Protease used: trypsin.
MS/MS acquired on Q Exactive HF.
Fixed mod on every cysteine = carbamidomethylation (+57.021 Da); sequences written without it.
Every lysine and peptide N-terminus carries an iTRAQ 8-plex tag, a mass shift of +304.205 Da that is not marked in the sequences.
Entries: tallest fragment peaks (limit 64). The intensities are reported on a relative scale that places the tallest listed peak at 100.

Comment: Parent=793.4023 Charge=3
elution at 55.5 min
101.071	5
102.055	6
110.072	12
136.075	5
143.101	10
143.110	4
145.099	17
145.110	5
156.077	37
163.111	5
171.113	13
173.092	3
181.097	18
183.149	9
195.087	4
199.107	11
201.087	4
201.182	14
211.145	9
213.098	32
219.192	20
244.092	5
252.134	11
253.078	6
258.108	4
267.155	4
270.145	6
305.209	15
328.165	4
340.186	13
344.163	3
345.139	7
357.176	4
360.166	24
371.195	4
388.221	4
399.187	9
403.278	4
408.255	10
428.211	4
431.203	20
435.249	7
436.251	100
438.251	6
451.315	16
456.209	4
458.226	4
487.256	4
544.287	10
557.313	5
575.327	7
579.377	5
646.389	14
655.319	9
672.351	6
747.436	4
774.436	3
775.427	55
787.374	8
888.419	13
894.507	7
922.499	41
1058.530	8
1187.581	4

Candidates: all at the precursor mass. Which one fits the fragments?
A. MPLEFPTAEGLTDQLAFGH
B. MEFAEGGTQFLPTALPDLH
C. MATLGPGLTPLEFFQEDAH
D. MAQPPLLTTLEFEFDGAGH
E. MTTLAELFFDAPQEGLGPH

MPLEFPTAEGLTDQLAFGH, choice A.

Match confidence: high
Ions assigned: 156.08 y1 | 213.10 y2 | 360.17 y3 | 431.20 y4 | 544.29 y5 | 672.35 y6 | 787.37 y7 | 888.42 y8 | 1058.53 y10 | 436.25 b1 | 646.39 b3 | 775.43 b4 | 922.50 b5 | 195.09 y2-18 | 655.32 y6-17 | 328.17 y6-17^2 | 408.26 a1 | 747.44 a4 | 894.51 a5 | 171.11 int. GL | 173.09 int. TA | 181.10 int. PT-18 | 183.15 int. PL-28 | 199.11 int. PT | 201.09 int. AE | 211.15 int. PL | 244.09 int. DQ | 252.13 int. PTA-18 | 258.11 int. AEG | 270.15 int. PTA | 340.19 int. PLE | 345.14 int. TDQ | 357.18 int. DQL | 371.20 int. AEGL | 399.19 int. PTAE | 428.21 int. DQLA | 456.21 int. PTAEG | 458.23 int. LTDQ | 487.26 int. PLEF | 101.07 immonium Q | 102.06 immonium E | 110.07 immonium H | 305.21 intact tag